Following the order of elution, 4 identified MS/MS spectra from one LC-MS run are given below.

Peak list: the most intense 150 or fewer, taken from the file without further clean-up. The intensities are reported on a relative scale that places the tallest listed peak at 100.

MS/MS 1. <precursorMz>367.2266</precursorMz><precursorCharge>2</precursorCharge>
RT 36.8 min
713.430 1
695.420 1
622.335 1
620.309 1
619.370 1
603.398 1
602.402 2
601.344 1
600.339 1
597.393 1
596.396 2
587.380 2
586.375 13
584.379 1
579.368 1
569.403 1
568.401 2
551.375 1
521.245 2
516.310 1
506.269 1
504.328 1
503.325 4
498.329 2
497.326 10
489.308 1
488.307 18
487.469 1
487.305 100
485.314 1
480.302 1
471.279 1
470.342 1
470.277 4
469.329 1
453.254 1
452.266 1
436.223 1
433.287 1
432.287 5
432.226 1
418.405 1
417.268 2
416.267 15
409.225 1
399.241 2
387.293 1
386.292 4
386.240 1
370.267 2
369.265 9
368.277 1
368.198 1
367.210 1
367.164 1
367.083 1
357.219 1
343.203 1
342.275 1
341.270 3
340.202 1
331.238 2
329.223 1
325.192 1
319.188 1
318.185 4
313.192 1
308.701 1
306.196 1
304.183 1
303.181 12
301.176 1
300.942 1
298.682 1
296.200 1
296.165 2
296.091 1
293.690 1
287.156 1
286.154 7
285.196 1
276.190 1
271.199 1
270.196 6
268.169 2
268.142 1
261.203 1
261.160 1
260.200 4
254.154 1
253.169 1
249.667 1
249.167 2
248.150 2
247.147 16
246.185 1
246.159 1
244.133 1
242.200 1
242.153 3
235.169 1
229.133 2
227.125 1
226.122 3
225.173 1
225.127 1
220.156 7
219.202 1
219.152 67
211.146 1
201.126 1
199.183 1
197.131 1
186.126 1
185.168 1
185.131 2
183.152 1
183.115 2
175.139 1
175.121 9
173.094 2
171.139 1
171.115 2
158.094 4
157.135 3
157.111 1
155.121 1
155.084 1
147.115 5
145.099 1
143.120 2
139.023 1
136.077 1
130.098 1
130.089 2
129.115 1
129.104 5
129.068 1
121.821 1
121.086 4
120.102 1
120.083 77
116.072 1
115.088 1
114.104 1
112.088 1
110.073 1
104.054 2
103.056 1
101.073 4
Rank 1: FVALGAR
P(correct): 99%
PTMs: none
Neutral mass: 732.439 Da
Peaks accounted for:
101.07,int(GA-CO)
112.09,Imm-R-NH3
120.08,Imm-F
121.09,Imm-F iso1
129.07,int(GA)
129.12,Imm-R
143.12,int(VA-CO)
157.11,y_1-H2O
157.14,int(AL-CO)
158.09,y_1-NH3
171.12,int(VA)
175.12,y_1
185.13,int(AL)
219.15,a_2
220.16,a_2 iso1
242.15,int(ALG)
246.16,y_2
247.15,b_2
248.15,b_2 iso1
286.15,y_3-NH3
287.16,y_3-NH3 iso1
293.69,y_6++
303.18,y_3
304.18,y_3 iso1
313.19,int(ALGA)
318.19,b_3
319.19,b_3 iso1
399.24,y_4-NH3
416.27,y_4
417.27,y_4 iso1
470.28,b_5-H2O
471.28,b_5-H2O iso1
487.31,y_5
488.31,y_5 iso1
489.31,y_5 iso2
586.38,y_6
587.38,y_6 iso1

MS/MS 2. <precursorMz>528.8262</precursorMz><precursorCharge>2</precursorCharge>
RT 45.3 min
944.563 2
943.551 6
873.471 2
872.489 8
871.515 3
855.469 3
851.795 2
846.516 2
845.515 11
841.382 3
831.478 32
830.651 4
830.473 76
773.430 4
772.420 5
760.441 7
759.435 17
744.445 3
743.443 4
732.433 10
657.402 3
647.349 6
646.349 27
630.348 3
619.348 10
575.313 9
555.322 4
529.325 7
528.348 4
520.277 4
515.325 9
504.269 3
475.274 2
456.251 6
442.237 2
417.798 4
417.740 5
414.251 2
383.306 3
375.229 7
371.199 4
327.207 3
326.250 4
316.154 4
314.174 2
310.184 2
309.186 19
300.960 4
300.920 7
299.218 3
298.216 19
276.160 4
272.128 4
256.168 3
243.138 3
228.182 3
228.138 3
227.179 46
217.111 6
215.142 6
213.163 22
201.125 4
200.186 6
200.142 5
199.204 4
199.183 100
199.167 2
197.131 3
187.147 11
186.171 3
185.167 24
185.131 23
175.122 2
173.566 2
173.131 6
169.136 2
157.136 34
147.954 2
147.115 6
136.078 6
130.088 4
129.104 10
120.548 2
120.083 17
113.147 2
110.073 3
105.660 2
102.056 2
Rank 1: LIAIAAEVEK
P(correct): 99%
PTMs: none
Neutral mass: 1055.638 Da
Peaks accounted for:
102.06,Imm-E
129.10,y_1-H2O
130.09,y_1-NH3
147.12,y_1
199.18,a_2
200.19,a_2 iso1
227.18,b_2
228.18,b_2 iso1
256.17,int(AIA)
272.13,int(AAE)
276.16,y_2
298.22,b_3
299.22,b_3 iso1
327.21,int(AIAA)
371.20,int(AAEV)
375.23,y_3
504.27,y_4
575.31,y_5
646.35,y_6
647.35,y_6 iso1
759.44,y_7
760.44,y_7 iso1
830.47,y_8
831.48,y_8 iso1
943.55,y_9
Looks chimeric with: ALEIDPASIK (2+), giving b_2 185.13, b_3 314.17, y_5 515.33, y_7 743.44, y_8 872.49

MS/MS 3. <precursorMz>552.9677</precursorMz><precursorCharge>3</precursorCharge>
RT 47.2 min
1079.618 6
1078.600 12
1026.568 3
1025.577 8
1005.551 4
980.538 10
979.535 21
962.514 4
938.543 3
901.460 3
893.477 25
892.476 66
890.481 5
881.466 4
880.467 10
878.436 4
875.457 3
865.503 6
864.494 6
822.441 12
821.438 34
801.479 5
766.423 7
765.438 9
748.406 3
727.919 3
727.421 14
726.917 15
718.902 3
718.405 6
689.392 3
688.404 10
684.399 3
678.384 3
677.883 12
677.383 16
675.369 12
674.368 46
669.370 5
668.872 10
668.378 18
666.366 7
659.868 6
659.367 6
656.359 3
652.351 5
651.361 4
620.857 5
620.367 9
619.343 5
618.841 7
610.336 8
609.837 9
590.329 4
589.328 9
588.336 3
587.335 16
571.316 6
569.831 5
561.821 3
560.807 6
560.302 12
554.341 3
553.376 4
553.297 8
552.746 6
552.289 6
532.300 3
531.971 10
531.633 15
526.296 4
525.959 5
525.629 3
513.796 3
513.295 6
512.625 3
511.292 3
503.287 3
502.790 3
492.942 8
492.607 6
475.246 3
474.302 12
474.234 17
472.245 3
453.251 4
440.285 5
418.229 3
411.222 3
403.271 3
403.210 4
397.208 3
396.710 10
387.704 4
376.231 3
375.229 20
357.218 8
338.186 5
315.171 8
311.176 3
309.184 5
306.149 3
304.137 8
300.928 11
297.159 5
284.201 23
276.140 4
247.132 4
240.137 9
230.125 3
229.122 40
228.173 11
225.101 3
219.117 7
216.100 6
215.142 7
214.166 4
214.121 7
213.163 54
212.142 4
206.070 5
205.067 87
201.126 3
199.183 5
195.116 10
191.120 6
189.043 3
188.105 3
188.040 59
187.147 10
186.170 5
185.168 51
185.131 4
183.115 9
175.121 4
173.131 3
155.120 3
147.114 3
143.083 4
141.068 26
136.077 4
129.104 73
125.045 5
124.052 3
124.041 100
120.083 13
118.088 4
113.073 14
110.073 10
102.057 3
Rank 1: GM(ox)VNTISHLVDVKEV
P(correct): 99%
PTMs: oxidation on M2
Neutral mass: 1655.881 Da
Peaks accounted for:
102.06,Imm-E
110.07,Imm-H
118.09,y_1
141.07,b_2-CH4SO
205.07,b_2
206.07,b_2 iso1
229.12,y_2-H2O
230.13,y_2-H2O iso1
240.14,b_3-CH4SO
247.13,y_2
276.14,a_3
297.16,int(VNT-H2O)
304.14,b_3
315.17,int(VNT)
338.19,int(ISH)
357.22,y_3-H2O
375.23,y_3
376.23,y_3 iso1
472.25,int(DVKE)
474.30,y_4
513.30,y_9++
513.80,y_9++ iso1
531.63,p-CH4SO+++
531.97,p-CH4SO+++ iso1
569.83,y_10++
571.32,y_5-H2O
589.33,y_5
590.33,y_5 iso1
668.38,y_12-H2O++
677.38,y_12++
677.88,y_12++ iso1
678.38,y_12++ iso2
688.40,y_6
718.41,y_13-NH3++
718.90,y_13-NH3++ iso1
726.92,y_13++
727.42,y_13++ iso1
727.92,y_13++ iso2
801.48,y_7
938.54,y_8
1025.58,y_9
Looks chimeric with: VLAFSIANNR (2+), giving y_1 175.12, b_2 213.16, b_3 284.20, y_3 403.21, y_5 587.34, y_6 674.37, y_7 821.44, y_8 892.48

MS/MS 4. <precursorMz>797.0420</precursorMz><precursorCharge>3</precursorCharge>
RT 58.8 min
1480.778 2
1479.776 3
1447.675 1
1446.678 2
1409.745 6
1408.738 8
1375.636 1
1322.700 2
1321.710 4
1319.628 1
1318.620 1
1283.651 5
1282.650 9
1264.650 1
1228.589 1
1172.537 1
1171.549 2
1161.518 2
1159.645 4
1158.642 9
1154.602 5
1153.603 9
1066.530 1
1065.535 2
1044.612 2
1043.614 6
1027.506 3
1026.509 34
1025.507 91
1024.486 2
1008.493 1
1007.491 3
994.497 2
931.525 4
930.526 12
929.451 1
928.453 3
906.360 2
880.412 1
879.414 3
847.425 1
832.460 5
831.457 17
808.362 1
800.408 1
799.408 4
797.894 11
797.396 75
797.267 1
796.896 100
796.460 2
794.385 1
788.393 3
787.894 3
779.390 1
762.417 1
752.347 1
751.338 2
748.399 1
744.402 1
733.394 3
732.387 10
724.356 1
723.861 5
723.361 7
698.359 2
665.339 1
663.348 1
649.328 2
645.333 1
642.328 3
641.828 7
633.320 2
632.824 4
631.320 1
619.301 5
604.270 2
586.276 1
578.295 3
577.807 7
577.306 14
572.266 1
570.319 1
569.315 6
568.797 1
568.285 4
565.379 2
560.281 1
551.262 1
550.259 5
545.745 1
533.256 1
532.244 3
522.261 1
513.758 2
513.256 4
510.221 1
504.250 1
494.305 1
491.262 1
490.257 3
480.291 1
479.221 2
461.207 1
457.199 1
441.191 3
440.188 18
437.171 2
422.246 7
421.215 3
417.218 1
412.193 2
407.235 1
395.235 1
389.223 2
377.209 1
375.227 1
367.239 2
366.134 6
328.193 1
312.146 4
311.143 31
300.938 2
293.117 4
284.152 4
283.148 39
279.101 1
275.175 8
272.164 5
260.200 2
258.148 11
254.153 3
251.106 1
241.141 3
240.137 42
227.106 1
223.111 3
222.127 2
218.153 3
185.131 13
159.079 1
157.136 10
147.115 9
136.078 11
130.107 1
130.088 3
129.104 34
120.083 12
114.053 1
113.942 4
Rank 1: DRDQMMELAAYAFNQEVTEK
P(correct): 90%
PTMs: none
Neutral mass: 2388.104 Da
Peaks accounted for:
120.08,Imm-F
129.10,y_1-H2O
130.09,y_1-NH3
130.11,y_1-H2O iso1
136.08,Imm-Y
147.12,y_1
258.15,y_2-H2O
377.21,y_3
510.22,b_8++
545.75,b_9++
847.43,y_7
906.36,b_7
994.50,y_8
1065.54,y_9
1066.53,y_9 iso1
1161.52,b_10
Looks chimeric with: IASYDLVVLEDDLK (2+), giving b_2 185.13, y_2 260.20, b_3 272.16, y_3 375.23, y_4 490.26, b_5 550.26, y_5 619.30, b_6 663.35, y_6 732.39, b_7 762.42, y_7 831.46, y_8 930.53, y_9 1043.61, y_10 1158.64, y_11 1321.71, y_12 1408.74, y_13 1479.78

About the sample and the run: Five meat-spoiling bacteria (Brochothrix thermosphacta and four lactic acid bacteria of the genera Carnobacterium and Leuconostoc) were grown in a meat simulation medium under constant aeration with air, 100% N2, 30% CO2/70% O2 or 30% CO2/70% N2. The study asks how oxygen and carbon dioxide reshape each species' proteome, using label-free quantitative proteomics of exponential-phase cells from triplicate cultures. Cells lysed in 8 M urea by bead beating, reduced (DTT), alkylated (chloroacetamide), trypsin digested, desalted; nanoLC C18 50 min gradient on Q Exactive HF-X, DDA, HCD, positive mode, label-free quantification. The sample: material: bacterial cells; medium: meat simulation medium; time: exponential growth phase. The proteins had been digested by trypsin. Tandem mass spectra were obtained on Q Exactive HF-X by means of HCD fragmentation.